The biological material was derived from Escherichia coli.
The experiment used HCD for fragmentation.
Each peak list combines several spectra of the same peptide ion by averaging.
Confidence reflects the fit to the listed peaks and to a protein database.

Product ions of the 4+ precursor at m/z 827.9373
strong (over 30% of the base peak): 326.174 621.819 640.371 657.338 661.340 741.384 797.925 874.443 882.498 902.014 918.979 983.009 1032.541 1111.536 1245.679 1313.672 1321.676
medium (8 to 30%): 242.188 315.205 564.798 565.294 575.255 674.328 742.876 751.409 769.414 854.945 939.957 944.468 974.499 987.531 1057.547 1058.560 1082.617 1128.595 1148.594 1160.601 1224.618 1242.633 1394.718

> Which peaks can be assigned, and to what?
  242.188 int(LK)
  315.205 y3
  326.174 int(PDL)
  564.798 b11 2+
  565.294 b11 2+ iso1
  621.819 b12 2+
  640.371 y6
  657.338 b13 2+
  741.384 b15 2+
  751.409 y7-H2O
  769.414 y7
  797.925 b16 2+
  854.945 b17 2+
  882.498 y8
  918.979 b18 2+
  944.468 b9
  974.499 b19-NH3 2+
  983.009 b19 2+
  1032.541 b20 2+
  1057.547 b10
  1082.617 y10
  1128.595 b11
  1148.594 b22-H2O 2+
  1224.618 b12-H2O
  1242.633 b12
  1245.679 y11
  1313.672 b13

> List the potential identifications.
ADVAAHIHELANAPALNQQVYSLIEPDLKPA
Certainty: firm, 99%

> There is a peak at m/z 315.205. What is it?
m/z 315.205 is due to y3, that is, the last 3 residues (KPA), charge 1+.

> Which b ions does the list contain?
b9, b10, b11, b12, b13, b15, b16, b17, b18, b19 and b20.

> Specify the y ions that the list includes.
y3, y6, y7, y8, y10 and y11.